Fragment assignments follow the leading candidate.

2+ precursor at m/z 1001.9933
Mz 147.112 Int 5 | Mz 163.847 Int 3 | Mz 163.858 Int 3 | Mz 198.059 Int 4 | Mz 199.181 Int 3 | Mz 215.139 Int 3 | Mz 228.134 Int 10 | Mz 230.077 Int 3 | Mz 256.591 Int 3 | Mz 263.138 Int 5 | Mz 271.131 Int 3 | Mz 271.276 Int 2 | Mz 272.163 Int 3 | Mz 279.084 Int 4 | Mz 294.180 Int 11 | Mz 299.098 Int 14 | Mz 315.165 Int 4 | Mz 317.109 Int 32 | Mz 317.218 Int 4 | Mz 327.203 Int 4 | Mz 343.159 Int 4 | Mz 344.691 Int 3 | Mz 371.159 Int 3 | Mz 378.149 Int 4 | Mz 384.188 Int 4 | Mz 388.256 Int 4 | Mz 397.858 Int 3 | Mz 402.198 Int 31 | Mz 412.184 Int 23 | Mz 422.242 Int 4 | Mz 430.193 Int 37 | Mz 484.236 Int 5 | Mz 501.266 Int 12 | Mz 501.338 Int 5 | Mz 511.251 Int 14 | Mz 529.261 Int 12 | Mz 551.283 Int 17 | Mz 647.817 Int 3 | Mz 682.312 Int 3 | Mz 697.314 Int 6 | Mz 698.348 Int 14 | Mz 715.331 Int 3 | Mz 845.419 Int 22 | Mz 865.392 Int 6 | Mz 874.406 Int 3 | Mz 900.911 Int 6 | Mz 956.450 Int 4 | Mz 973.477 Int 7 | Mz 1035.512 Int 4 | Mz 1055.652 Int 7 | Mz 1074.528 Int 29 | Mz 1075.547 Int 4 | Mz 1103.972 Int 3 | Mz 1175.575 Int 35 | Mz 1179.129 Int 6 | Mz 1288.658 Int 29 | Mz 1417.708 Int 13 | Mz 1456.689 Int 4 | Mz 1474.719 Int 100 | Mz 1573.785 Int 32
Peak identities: 1474.719 y12; 430.193 b5; 1175.575 y9; 1573.785 y13; 317.109 b4; 402.198 a5; 1288.658 y10; 1074.528 y8; 412.184 b5-18; 845.419 y6; 551.283 y4; 698.348 y5; 299.098 b4-18; 511.251 b6-18; 1417.708 y11; 501.266 a6; 529.261 b6; 294.180 y2; 228.134 int. GGL; 973.477 y7; 697.314 b8-18; 147.112 y1; 327.203 int. GGLV; 422.242 y3; 956.450 y7-17; 343.159 int. DGGL; 715.331 b8; 230.077 int. DGG; 215.139 int. LT
Top candidate: SDGGLVGELTTQFFEQFK
ID confidence: 0.99
Modifications: none
Chemical formula: C91H135N21O30
Mass error: +1.8 ppm
Share of listed intensity explained: 82%
Precursor neutral mass: 2001.972 Da
Residues the ladder does not order: S1-G4
Probable second peptide in the scan: M[Oxidation]MVMHAINREEIEEAFAGEIIALAGLK, charge 3, m/z 1001.51; its peaks: 279.084 b2; 317.218 y3; 378.149 b3; 388.256 y4; 501.338 y5; 1055.652 y11

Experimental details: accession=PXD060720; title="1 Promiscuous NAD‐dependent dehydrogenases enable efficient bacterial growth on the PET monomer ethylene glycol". Species sampled: Paracoccus denitrificans SD1. The sample: material: cells. The proteins underwent trypsin digestion. Instrument: Orbitrap Exploris 480 (fragmentation by HCD).